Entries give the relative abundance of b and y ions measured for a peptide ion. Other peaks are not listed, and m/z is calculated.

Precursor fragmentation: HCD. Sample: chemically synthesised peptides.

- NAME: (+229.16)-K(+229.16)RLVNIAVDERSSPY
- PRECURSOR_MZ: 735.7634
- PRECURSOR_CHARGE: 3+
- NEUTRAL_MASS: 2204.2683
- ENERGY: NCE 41
182.081|120 y1+
279.134|1000 y2+
294.218|20 b1++
366.166|80 y3+
372.268|130 b2++
428.810|30 b3++
478.344|70 b4++
535.366|280 b5++
591.908|200 b6++
609.299|150 y5+
627.427|340 b7++
676.961|100 b8++
734.474|710 b9++
738.342|780 y6+
798.995|100 b10++
853.369|50 y7+
952.437|30 y8+
1023.474|80 y9+
1136.558|30 y10+
1250.601|40 y11+
END

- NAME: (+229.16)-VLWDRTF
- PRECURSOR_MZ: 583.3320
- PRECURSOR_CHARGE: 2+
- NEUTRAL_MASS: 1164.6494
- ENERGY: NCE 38
166.086|260 y1+
267.134|270 y2+
329.239|710 b1+
423.235|1000 y3+
442.323|730 b2+
450.269|630 b5++
500.793|150 b6++
538.262|80 y4+
628.402|330 b3+
724.341|230 y5+
743.429|840 b4+
837.425|490 y6+
END

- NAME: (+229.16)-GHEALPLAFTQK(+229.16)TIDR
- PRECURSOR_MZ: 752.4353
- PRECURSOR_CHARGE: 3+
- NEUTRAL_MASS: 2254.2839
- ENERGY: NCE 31
175.119|1000 y1+
277.150|130 b3++
287.192|170 b1+
290.146|60 y2+
312.669|340 b4++
369.211|320 b5++
403.230|40 y3+
417.737|230 b6++
424.251|200 b2+
431.271|30 y5++
474.279|180 b7++
495.301|50 y6++
504.278|70 y4+
509.798|220 b8++
545.825|90 y7++
553.293|290 b3+
619.359|130 y8++
624.330|390 b4+
633.856|30 b10++
654.877|70 y9++
711.419|20 y10++
737.414|770 b5+
759.946|630 y11++
816.488|90 y12++
852.006|180 y13++
861.536|40 y5+
876.514|50 b12++
916.528|120 y14++
927.038|30 b13++
947.551|40 b7+
983.580|20 b14++
985.057|70 y15++
989.594|30 y6+
1018.588|50 b8+
1041.093|430 b15++
1090.642|80 y7+
1165.657|20 b9+
1237.710|50 y8+
1308.747|40 y9+
1518.884|60 y11+
END